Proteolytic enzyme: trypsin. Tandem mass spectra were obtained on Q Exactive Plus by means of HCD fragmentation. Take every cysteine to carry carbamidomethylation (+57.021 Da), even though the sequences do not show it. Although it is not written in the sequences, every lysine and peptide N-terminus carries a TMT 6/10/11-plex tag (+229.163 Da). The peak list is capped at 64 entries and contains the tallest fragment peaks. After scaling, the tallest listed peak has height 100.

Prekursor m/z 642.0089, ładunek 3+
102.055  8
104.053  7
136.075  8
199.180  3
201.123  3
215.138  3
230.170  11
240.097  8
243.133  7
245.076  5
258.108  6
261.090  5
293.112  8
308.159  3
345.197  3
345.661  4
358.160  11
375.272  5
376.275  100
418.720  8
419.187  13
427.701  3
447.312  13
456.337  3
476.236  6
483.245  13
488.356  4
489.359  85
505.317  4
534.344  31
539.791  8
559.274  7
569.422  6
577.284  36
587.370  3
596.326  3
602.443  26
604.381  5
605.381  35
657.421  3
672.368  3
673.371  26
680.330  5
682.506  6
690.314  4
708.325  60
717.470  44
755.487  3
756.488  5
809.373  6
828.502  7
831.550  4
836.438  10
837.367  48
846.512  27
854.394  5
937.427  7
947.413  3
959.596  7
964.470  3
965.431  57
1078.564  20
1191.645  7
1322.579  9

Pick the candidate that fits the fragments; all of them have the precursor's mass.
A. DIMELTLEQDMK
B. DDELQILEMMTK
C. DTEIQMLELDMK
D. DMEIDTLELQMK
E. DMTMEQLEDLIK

Candidate E, DMTMEQLEDLIK.

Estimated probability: 99%
Ions assigned: 102.055 is imm(E) | 104.053 is imm(M) | 215.138 is internal-LE-CO | 230.170 is tag ion | 240.097 is internal-EQ-H2O | 243.133 is internal-LE | 245.076 is internal-ED | 258.108 is internal-EQ | 261.090 is internal-ME | 345.197 is b1 | 358.160 is internal-LED | 376.275 is y1 | 476.236 is b2 | 489.359 is y2 | 559.274 is b3-H2O | 577.284 is b3 | 602.443 is y3 | 680.330 is a4 | 690.314 is b4-H2O | 708.325 is b4 | 717.470 is y4 | 809.373 is a5 | 828.502 is y5-H2O | 837.367 is b5 | 846.512 is y5 | 937.427 is a6 | 947.413 is b6-H2O | 959.596 is y6 | 965.431 is b6 | 1322.579 is b9